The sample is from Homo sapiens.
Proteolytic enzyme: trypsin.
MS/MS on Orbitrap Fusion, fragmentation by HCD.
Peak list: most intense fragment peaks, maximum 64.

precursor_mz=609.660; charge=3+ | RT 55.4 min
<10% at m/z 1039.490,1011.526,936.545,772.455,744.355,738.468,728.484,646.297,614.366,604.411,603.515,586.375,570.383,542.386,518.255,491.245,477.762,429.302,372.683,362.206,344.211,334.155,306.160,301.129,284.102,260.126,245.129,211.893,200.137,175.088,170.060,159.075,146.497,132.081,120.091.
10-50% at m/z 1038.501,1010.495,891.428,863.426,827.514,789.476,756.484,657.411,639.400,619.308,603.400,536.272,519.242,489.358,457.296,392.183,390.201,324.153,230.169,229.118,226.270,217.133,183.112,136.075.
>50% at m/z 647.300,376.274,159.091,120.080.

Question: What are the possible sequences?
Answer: (tmt)-C(cam)EQPFFWNIK(tmt) (near certain)

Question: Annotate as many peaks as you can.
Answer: 120.080 Imm-F; 159.091 Imm-W; 217.133 internal PF-28; 230.169 tag ion; 245.129 internal PF; 301.129 internal WN; 306.160 internal FW-28; 334.155 internal FW; 362.206 a1; 376.274 y1; 390.201 b1; 489.358 y2; 491.245 a2; 519.242 b2; 586.375 y3-17; 603.400 y3; 619.308 a3; 647.300 b3; 744.355 b4; 772.455 y4-17; 789.476 y4; 863.426 a5; 891.428 b5; 936.545 y5; 1010.495 a6; 1038.501 b6